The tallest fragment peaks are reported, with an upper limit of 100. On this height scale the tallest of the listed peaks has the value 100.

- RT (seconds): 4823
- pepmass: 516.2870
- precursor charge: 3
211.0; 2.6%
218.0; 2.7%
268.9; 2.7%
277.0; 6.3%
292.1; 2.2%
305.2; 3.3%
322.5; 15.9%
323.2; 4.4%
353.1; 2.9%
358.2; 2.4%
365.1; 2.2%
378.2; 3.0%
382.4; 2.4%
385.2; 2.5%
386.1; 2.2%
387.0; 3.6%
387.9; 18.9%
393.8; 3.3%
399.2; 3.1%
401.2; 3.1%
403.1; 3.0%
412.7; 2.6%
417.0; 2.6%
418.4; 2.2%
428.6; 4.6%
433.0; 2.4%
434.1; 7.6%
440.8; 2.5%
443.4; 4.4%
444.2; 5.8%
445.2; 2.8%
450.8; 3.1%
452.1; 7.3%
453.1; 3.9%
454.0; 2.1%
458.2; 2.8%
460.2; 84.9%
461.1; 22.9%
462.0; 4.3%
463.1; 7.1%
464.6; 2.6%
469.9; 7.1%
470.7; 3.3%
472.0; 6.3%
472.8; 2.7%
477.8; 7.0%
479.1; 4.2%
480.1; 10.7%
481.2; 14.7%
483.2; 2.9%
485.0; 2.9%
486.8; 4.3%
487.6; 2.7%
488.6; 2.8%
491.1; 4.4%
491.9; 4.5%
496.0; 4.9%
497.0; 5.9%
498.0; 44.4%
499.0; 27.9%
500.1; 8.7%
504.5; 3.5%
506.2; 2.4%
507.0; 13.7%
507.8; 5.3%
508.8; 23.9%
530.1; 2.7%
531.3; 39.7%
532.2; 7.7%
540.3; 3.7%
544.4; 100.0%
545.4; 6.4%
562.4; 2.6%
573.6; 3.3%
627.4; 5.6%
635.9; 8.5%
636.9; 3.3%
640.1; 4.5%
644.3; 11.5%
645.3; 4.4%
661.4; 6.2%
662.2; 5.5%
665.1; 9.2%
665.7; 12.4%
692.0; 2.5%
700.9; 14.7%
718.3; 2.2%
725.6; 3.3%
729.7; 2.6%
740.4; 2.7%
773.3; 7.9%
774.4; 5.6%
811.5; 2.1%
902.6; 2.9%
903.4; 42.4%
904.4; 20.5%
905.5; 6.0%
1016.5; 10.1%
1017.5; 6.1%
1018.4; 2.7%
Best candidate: YLAAELLELAGNAAK
ID confidence: 50%
Also possible: YLAAEILELAGNAAK, probability 50%
Measured neutral mass: 1545.839 Da
Peak annotations (top candidate): b2 at 277.0 | y7²⁺ at 322.5 | b7²⁺ at 387.9 | b4-H2O at 401.2 | y4 at 403.1 | y5 at 460.2 | y5 iso1 at 461.1 | b9²⁺ at 508.8 | y6 at 531.3 | y6 iso1 at 532.2 | b10²⁺ at 544.4 | y13²⁺ at 635.9 | y7 at 644.3 | y7 iso1 at 645.3 | b6 at 661.4 | b13²⁺ at 665.7 | b14²⁺ at 700.9 | y8 at 773.3 | b8 at 903.4 | b8 iso1 at 904.4 | b9 at 1016.5 | b9 iso1 at 1017.5

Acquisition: Enzymatic digestion was performed using trypsin. Fragmentation mode: CID. MS2 resolution: low (0.5 m/z tolerance).